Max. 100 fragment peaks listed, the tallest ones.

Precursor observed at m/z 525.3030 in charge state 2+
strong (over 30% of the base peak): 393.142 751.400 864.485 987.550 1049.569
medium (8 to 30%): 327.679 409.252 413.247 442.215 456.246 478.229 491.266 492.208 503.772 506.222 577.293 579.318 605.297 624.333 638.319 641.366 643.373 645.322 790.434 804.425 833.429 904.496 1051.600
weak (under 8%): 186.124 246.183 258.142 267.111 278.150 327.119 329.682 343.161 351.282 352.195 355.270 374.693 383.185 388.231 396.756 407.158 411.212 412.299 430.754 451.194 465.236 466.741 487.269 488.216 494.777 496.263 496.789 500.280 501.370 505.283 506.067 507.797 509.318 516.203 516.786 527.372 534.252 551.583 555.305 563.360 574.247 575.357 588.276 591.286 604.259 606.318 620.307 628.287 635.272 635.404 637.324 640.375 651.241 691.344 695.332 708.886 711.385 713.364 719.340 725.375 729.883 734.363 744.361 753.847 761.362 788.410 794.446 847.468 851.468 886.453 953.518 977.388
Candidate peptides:
* (cam)-KLINDYVK (tentative)
* K(cam)LINDYVK (speculative)
Measured neutral mass: 1048.591 Da
Peak assignments for the leading candidate: 246.183 [y2]; 409.252 [y3]; 638.319 [y5]; 751.400 [y6]; 864.485 [y7]; 186.124 [b1]; 412.299 [b3]; 641.366 [b5]; 804.425 [b6]; 620.307 [y5-H2O]; 734.363 [y6-NH3]; 847.468 [y7-NH3]; 509.318 [b4-NH3]; 624.333 [b5-NH3]; 886.453 [b7-NH3]; 516.786 [precursor-NH3²⁺]; 343.161 [internal-IND]; 393.142 [internal-NDY]; 456.246 [internal-LIND]

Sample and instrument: The sample is from Homo sapiens. Proteolysis was carried out with trypsin. MS used: maXis.